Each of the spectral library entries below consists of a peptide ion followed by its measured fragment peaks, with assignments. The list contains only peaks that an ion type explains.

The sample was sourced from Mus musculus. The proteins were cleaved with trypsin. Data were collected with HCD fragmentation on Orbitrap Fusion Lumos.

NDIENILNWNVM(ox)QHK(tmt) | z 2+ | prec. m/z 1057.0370
(200.1393 118)[NI-CO internal]  (202.0822 170)[a2]  (226.0821 148)[EN-H2O internal]  (228.1341 132)[NI internal]  (229.1179 81)[DI internal]  (230.0770 848)[b2]  (230.1700 552)[cleaved tag]  (243.1339 129)[IE internal]
(244.0927 192)[EN internal]  (301.1302 109)[NW internal]  (315.1671 88)[a3]  (325.1505 92)[b3-H2O]  (326.1353 126)[b3-NH3]  (343.1613 740)[b3]  (357.1770 327)[IEN internal]  (376.2759 999)[y1]
(455.1772 86)[b4-NH3]  (472.2044 311)[b4]  (513.3350 863)[y2]  (569.2203 166)[b5-NH3]  (586.2472 245)[b5]  (623.3849 114)[y3-H2O]  (624.3676 221)[y3-NH3]  (641.3941 260)[y3]
(682.3047 182)[b6-NH3]  (699.3317 350)[b6]  (724.4305 900)[y4-CH4SO]  (788.4293 151)[y4]  (823.4988 322)[y5-CH4SO]  (887.4937 85)[y5]  (937.5424 754)[y6-CH4SO]  (1001.5421 188)[y6]
(1123.6217 697)[y7-CH4SO]  (1187.6260 144)[y7]  (1237.6654 730)[y8-CH4SO]  (1301.6643 142)[y8]  (1350.7484 723)[y9-CH4SO]  (1414.7407 117)[y9]  (1463.8317 119)[y10-CH4SO]  (1577.8695 104)[y11-CH4SO]
Probability correct: 99%

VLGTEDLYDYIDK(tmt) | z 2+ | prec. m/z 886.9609
(136.0756 181)[immonium Y]  (141.0656 67)[GT-H2O internal]  (159.0763 66)[GT internal]  (185.1646 284)[a2]  (201.1232 95)[DL-CO internal]  (213.1597 178)[b2]  (229.1182 75)[DL internal]  (230.1700 511)[cleaved tag]
(231.0971 65)[TE internal]  (245.0765 95)[ED internal]  (251.1027 43)[YD-CO internal]  (270.1080 72)[GTE-H2O internal]  (270.1811 75)[b3]  (279.0975 58)[YD internal]  (288.1189 47)[GTE internal]  (346.1244 103)[TED internal]
(358.1613 78)[EDL internal]  (376.2757 999)[y1]  (392.1824 59)[DLY internal]  (401.2033 40)[LGTE internal]  (403.1459 116)[GTED internal]  (491.3029 558)[y2]  (597.2894 45)[b6-H2O]  (604.3870 426)[y3]
(767.4497 623)[y4]  (882.4769 699)[y5]  (1045.5403 626)[y6]  (1158.6235 185)[y7]  (1273.6527 156)[y8]  (1402.6888 67)[y9]  (1560.7572 56)[y11]
Probability correct: 99%

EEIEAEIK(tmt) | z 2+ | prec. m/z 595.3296
(173.0921 53)[EA-CO internal]  (183.0764 47)[EA-H2O internal]  (201.0871 94)[EA internal]  (215.1392 151)[EI-CO internal]  (225.1233 34)[EI-H2O internal]  (230.1703 250)[cleaved tag]  (231.0976 409)[a2]  (241.0820 284)[b2-H2O]
(243.1340 243)[EI internal]  (259.0927 668)[b2]  (312.1192 46)[EAE-H2O internal]  (314.1714 72)[IEA internal]  (330.1299 65)[EAE internal]  (354.1664 158)[b3-H2O]  (359.2498 18)[y1-NH3]  (372.1769 70)[b3]
(376.2762 999)[y1]  (443.2142 21)[EIEA internal]  (483.2088 55)[b4-H2O]  (489.3603 822)[y2]  (501.2200 25)[b4]  (600.3924 157)[y3-H2O]  (618.4028 658)[y3]  (671.4291 30)[y4-H2O]
(689.4399 954)[y4]  (800.4716 211)[y5-H2O]  (818.4824 627)[y5]  (931.5660 137)[y6]
Probability correct: 99%

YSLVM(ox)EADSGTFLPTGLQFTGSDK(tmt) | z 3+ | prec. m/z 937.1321
(120.0808 363)[immonium F]  (136.0757 91)[immonium Y]  (143.1178 43)[GL-CO internal]  (171.1128 118)[GL internal]  (181.0971 91)[PT-H2O internal]  (199.1078 90)[PT internal]  (230.1703 332)[cleaved tag]  (233.0920 47)[b2-H2O]
(238.1186 261)[PTG-H2O internal]  (242.1499 46)[LQ internal]  (247.1111 58)[VM(ox) internal]  (251.1027 54)[b2]  (256.1294 237)[PTG internal]  (277.0855 126)[M(ox)E internal]  (299.1717 49)[GLQ internal]  (346.1766 183)[b3-H2O]
(348.1227 99)[M(ox)EA internal]  (364.1872 55)[b3]  (369.2135 159)[LPTG internal]  (376.1538 56)[VM(ox)E internal]  (376.2761 762)[y1]  (463.1497 112)[M(ox)EAD internal]  (463.2558 46)[b4]  (491.3032 194)[y2]
(497.2712 195)[PTGLQ internal]  (578.3351 258)[y3]  (610.2899 60)[b5]  (635.3567 950)[y4]  (644.3400 51)[PTGLQF internal]  (690.3729 84)[y11^2+]  (718.3928 72)[y5-H2O]  (736.4044 999)[y5]
(739.3340 57)[b6]  (810.3707 56)[b7]  (865.4621 114)[y6-H2O]  (883.4725 963)[y6]  (925.3973 91)[b8]  (993.5196 90)[y7-H2O]  (994.5045 236)[y7-NH3]  (1011.5306 335)[y7]
(1124.6146 110)[y8]  (1152.4880 202)[b11-H2O]  (1170.4996 62)[b11]  (1181.6357 169)[y9]  (1282.6847 96)[y10]  (1299.5566 67)[b12-H2O]  (1361.7255 80)[y11-H2O]  (1379.7366 384)[y11]
Probability correct: 99%